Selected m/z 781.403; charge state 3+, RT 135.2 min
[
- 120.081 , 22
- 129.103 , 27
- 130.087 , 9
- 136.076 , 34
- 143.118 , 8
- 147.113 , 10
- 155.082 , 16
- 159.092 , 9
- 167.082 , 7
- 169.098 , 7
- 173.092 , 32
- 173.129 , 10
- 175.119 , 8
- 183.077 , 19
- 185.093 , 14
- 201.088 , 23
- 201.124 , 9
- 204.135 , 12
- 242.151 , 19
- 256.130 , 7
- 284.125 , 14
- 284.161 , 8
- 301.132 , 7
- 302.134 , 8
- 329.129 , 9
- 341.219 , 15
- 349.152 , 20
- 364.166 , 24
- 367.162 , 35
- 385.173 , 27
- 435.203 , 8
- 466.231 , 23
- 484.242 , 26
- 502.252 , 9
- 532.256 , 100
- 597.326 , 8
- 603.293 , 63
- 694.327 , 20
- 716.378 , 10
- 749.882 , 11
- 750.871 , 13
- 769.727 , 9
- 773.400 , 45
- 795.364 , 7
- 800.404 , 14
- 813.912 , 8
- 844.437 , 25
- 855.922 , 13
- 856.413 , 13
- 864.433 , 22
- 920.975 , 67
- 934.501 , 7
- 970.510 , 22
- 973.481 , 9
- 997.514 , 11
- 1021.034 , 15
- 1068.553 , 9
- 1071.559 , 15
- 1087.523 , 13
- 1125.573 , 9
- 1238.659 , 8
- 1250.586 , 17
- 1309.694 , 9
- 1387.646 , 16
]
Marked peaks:
147.113  y1
204.135  y2
364.166  y3
435.203  y4
532.256  y5
603.293  y6
716.378  y7
773.400  y8
844.437  y9
973.481  y10
1087.523  y11
1250.586  y12
1387.646  y13
694.327  y13^2
750.871  y14^2
800.404  y15^2
864.433  y16^2
920.975  y17^2
970.510  y18^2
1021.034  y19^2
1071.559  y20^2
201.088  b2
302.134  b3
502.252  b5
749.882  b13^2
813.912  b15^2
129.103  y1-H2O
130.087  y1-NH3
855.922  y16-NH3^2
183.077  b2-H2O
284.125  b3-H2O
385.173  b4-H2O
484.242  b5-H2O
597.326  b6-H2O
173.092  a2
169.098  AP internal
173.129  TV-CO internal
201.124  TV internal
242.151  LQ internal
301.132  HY internal
329.129  PAC[Carbamidomethyl] internal
341.219  VLQ internal
136.076  Imm-Y
Candidates: {"EATTVLQVIHYNEAGIAPAC[Carbamidomethyl]GK": "99%"}
Modifications: carbamidomethylation on C20
Calculated mass: 2341.1736 Da
Matched intensity: 77%
Backbone bonds with an ion: 20 of 21
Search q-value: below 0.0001
Organism: Bombyx mori
Precursor neutral mass: 2341.187 Da
Order not shown by the fragments: E1-A2

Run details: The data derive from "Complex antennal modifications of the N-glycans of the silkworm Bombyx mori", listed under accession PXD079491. Derived from Bombyx mori. Recorded for this sample: extract: HILIC glycopeptide enrichment, trypsin in-solution digest. The digest was prepared with trypsin. Mass spectrometer Q Exactive HF, fragmentation HCD.